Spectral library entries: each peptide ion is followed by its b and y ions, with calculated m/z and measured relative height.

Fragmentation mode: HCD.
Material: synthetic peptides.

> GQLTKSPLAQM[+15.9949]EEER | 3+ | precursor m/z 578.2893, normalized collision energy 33
175.119 / 144 "y1"
186.087 / 999 "b2"
299.171 / 158 "b3"
304.162 / 257 "y2"
355.145 / 38 "y5^2+"
356.703 / 128 "b7^2+"
400.219 / 71 "b4"
419.174 / 58 "y6^2+"
433.204 / 189 "y3"
448.764 / 15 "b9^2+"
454.693 / 34 "y7^2+"
528.314 / 31 "b5"
559.761 / 198 "y9^2+"
562.247 / 444 "y4"
586.311 / 9 "b11^2+"
603.277 / 77 "y10^2+"
615.346 / 159 "b6"
667.324 / 137 "y11^2+"
709.282 / 494 "y5"
712.399 / 32 "b7"
715.353 / 8 "b13^2+"
717.848 / 172 "y12^2+"
774.390 / 219 "y13^2+"
825.483 / 136 "b8"
837.341 / 241 "y6"
896.520 / 87 "b9"
908.378 / 288 "y7"
1021.462 / 47 "y8"
1024.579 / 15 "b10"
1118.515 / 283 "y9"
1205.547 / 168 "y10"
1333.642 / 18 "y11"

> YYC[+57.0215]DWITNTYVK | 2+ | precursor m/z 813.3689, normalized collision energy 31
147.113 / 155 "y1"
246.181 / 166 "y2"
327.134 / 377 "b2"
409.245 / 174 "y3"
487.165 / 146 "b3"
510.292 / 209 "y4"
602.192 / 149 "b4"
624.335 / 266 "y5"
650.306 / 24 "y10^2+"
725.383 / 999 "y6"
788.271 / 91 "b5"
838.467 / 731 "y7"
901.355 / 26 "b6"
1024.546 / 532 "y8"
1139.573 / 573 "y9"
1299.604 / 746 "y10"
1462.667 / 37 "y11"

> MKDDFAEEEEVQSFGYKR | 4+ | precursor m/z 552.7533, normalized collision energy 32
175.119 / 304 "y1"
245.602 / 18 "b4^2+"
260.143 / 88 "b2"
262.153 / 49 "y4^2+"
303.214 / 141 "y2"
319.136 / 48 "b5^2+"
328.847 / 33 "y8^3+"
335.687 / 69 "y5^2+"
354.655 / 62 "b6^2+"
375.170 / 94 "b3"
379.203 / 340 "y6^2+"
419.176 / 83 "b7^2+"
443.233 / 456 "y7^2+"
466.277 / 97 "y3"
483.697 / 17 "b8^2+"
490.197 / 170 "b4"
492.767 / 655 "y8^2+"
523.299 / 535 "y4"
557.288 / 553 "y9^2+"
621.809 / 625 "y10^2+"
637.265 / 363 "b5"
670.367 / 406 "y5"
686.331 / 568 "y11^2+"
692.988 / 30 "y17^3+"
708.302 / 469 "b6"
750.852 / 287 "y12^2+"
757.399 / 999 "y6"
786.370 / 48 "y13^2+"
837.345 / 254 "b7"
885.458 / 699 "y7"
966.387 / 82 "b8"
984.526 / 215 "y8"
1095.430 / 25 "b9"
1113.569 / 75 "y9"
1224.473 / 19 "b10"
1242.611 / 17 "y10"

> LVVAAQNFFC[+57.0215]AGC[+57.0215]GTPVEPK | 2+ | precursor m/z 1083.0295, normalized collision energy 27
147.113 / 118 "y1"
213.160 / 460 "b2"
244.166 / 901 "y2"
312.228 / 353 "b3"
373.208 / 231 "y3"
383.265 / 235 "b4"
454.302 / 150 "b5"
472.277 / 70 "y4"
569.329 / 999 "y5"
582.361 / 99 "b6"
670.377 / 113 "y6"
727.398 / 143 "y7"
843.472 / 217 "b8"
887.429 / 115 "y8"
944.451 / 378 "y9"
976.953 / 175 "y18^2+"
990.541 / 116 "b9"
1015.488 / 278 "y10"
1175.518 / 549 "y11"
1322.587 / 400 "y12"
1469.655 / 219 "y13"
1583.698 / 332 "y14"
1711.757 / 97 "y15"

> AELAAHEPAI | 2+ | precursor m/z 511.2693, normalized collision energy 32
132.102 / 391 "y1"
201.087 / 999 "b2"
203.139 / 93 "y2"
300.192 / 175 "y3"
314.171 / 159 "b3"
361.677 / 39 "b7^2+"
385.208 / 40 "b4"
411.229 / 57 "y8^2+"
429.234 / 53 "y4"
456.245 / 14 "b5"
566.293 / 115 "y5"
593.304 / 112 "b6"
637.330 / 114 "y6"
708.367 / 255 "y7"
722.347 / 357 "b7"
819.400 / 106 "b8"
821.452 / 280 "y8"
890.437 / 263 "b9"
950.494 / 15 "y9"

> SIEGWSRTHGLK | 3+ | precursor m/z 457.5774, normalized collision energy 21
147.113 / 6 "y1"
201.123 / 112 "b2"
260.197 / 1 "y2"
317.218 / 3 "y3"
330.166 / 10 "b3"
387.187 / 1 "b4"
399.733 / 9 "y7^2+"
492.772 / 11 "y8^2+"
521.283 / 142 "y9^2+"
527.757 / 2 "b9^2+"
556.268 / 2 "b10^2+"
585.804 / 999 "y10^2+"
612.810 / 3 "b11^2+"
642.346 / 23 "y11^2+"

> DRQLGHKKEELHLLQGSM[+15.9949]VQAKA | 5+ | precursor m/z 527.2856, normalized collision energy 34
145.097 / 7 "y3^2+"
209.126 / 24 "y4^2+"
218.150 / 469 "y2"
258.661 / 59 "y5^2+"
272.135 / 34 "b2"
289.187 / 429 "y3"
332.178 / 56 "y6^2+"
354.183 / 76 "b6^2+"
375.694 / 19 "y7^2+"
417.246 / 364 "y4"
418.230 / 356 "b7^2+"
445.577 / 19 "b11^3+"
482.278 / 374 "b8^2+"
491.264 / 856 "b12^3+"
513.278 / 35 "b4"
516.314 / 425 "y5"
528.958 / 999 "b13^3+"
546.799 / 32 "b9^2+"
566.653 / 585 "b14^3+"
570.299 / 104 "b5"
581.318 / 35 "y11^2+"
609.339 / 321 "b15^3+"
611.320 / 126 "b10^2+"
628.346 / 321 "b16^3+"
642.687 / 64 "y17^3+"
657.357 / 191 "b17^3+"
663.349 / 100 "y6"
667.862 / 86 "b11^2+"
706.369 / 46 "b18^3+"
707.358 / 117 "b6"
736.392 / 181 "b12^2+"
739.392 / 27 "b19^3+"
750.381 / 18 "y7"
792.934 / 139 "b13^2+"
849.476 / 116 "b14^2+"
913.505 / 28 "b15^2+"
942.016 / 18 "b16^2+"
985.532 / 16 "b17^2+"

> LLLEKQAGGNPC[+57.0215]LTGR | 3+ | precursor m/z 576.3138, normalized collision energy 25
175.119 / 7 "y1"
227.175 / 338 "b2"
232.140 / 28 "y2"
303.655 / 2 "y5^2+"
333.188 / 97 "y3"
340.259 / 42 "b3"
352.181 / 999 "y6^2+"
363.231 / 2 "b6^2+"
398.750 / 4 "b7^2+"
409.203 / 39 "y7^2+"
427.261 / 3 "b8^2+"
446.272 / 121 "y4"
455.771 / 12 "b9^2+"
466.224 / 3 "y9^2+"
469.302 / 29 "b4"
501.743 / 2 "y10^2+"
512.793 / 102 "b10^2+"
561.319 / 27 "b11^2+"
565.772 / 10 "y11^2+"
597.397 / 10 "b5"
606.303 / 91 "y5"
629.820 / 98 "y12^2+"
641.335 / 13 "b12^2+"
694.341 / 189 "y13^2+"
697.877 / 3 "b13^2+"
703.356 / 540 "y6"
725.456 / 19 "b6"
750.883 / 984 "y14^2+"
796.493 / 34 "b7"
807.425 / 116 "y15^2+"
817.398 / 11 "y7"
853.514 / 15 "b8"
874.420 / 13 "y8"
910.536 / 54 "b9"
931.441 / 32 "y9"
1002.479 / 17 "y10"
1024.579 / 186 "b10"
1130.537 / 13 "y11"

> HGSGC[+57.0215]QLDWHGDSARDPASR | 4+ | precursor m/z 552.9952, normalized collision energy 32
175.119 / 83 "y1"
195.088 / 273 "b2"
250.090 / 96 "b5^2+"
282.120 / 43 "b3"
314.119 / 118 "b6^2+"
333.188 / 19 "y3"
339.141 / 65 "b4"
370.661 / 65 "b7^2+"
390.187 / 447 "y11^3+"
428.174 / 27 "b8^2+"
430.241 / 999 "y4"
452.213 / 775 "y12^3+"
487.736 / 55 "y9^2+"
490.555 / 211 "y13^3+"
499.172 / 205 "b5"
516.247 / 920 "y10^2+"
521.214 / 41 "b9^2+"
528.250 / 79 "y14^3+"
555.571 / 24 "b15^3+"
570.936 / 28 "y15^3+"
584.776 / 882 "y11^2+"
589.743 / 87 "b10^2+"
593.913 / 212 "b16^3+"
624.280 / 54 "y16^3+"
627.230 / 464 "b6"
643.287 / 83 "y17^3+"
672.298 / 126 "y18^3+"
675.768 / 79 "b12^2+"
677.816 / 530 "y12^2+"
691.305 / 274 "y19^3+"
735.329 / 768 "y13^2+"
740.314 / 139 "b7"
791.871 / 193 "y14^2+"
855.341 / 484 "b8"
855.901 / 69 "y15^2+"
1041.421 / 136 "b9"